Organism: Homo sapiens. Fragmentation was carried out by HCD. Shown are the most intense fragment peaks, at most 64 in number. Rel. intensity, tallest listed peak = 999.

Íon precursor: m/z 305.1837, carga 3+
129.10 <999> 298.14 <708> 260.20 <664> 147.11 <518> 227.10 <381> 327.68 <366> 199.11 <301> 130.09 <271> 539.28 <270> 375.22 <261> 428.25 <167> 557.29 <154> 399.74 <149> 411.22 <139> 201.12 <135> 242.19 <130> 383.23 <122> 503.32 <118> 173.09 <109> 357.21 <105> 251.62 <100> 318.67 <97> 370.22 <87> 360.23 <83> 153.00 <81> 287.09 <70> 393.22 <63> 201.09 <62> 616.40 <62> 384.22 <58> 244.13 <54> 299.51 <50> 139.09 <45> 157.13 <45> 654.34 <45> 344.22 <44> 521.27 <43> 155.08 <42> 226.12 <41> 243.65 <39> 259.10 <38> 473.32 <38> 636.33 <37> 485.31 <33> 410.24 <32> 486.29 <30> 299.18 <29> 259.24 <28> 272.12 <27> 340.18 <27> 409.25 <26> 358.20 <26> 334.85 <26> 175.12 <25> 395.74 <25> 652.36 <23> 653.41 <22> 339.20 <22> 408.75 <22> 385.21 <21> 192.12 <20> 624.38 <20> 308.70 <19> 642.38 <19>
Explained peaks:
147.11 y1
260.20 y2
375.22 y3
503.32 y4
616.40 y5
308.70 y5++
344.22 y6++
408.75 y7++
227.10 b2
298.14 b3
411.22 b4
654.34 b6
327.68 b6++
384.22 b7++
129.10 y1-H2O
130.09 y1-NH3
242.19 y2-H2O
357.21 y3-H2O
358.20 y3-NH3
485.31 y4-H2O
486.29 y4-NH3
243.65 y4-NH3++
399.74 y7-H2O++
636.33 b6-H2O
318.67 b6-H2O++
199.11 a2
383.23 a4
299.18 parent-H2O+++
299.51 parent-NH3+++
173.09 int EA-CO
201.09 int EA
244.13 int KD
428.25 int ALKD
Potential peptides:
- PEALKDIK, 0.99
Modified residues: none; Theoretical neutral mass: 912.5280 Da; Mass error: +1.4 ppm; Intensity explained: 79%; Bond coverage: 7 of 7; Protein: Isoleucine--tRNA ligase, cytoplasmic (IARS1, P41252); Location: 857-864; Protein's organism: Homo sapiens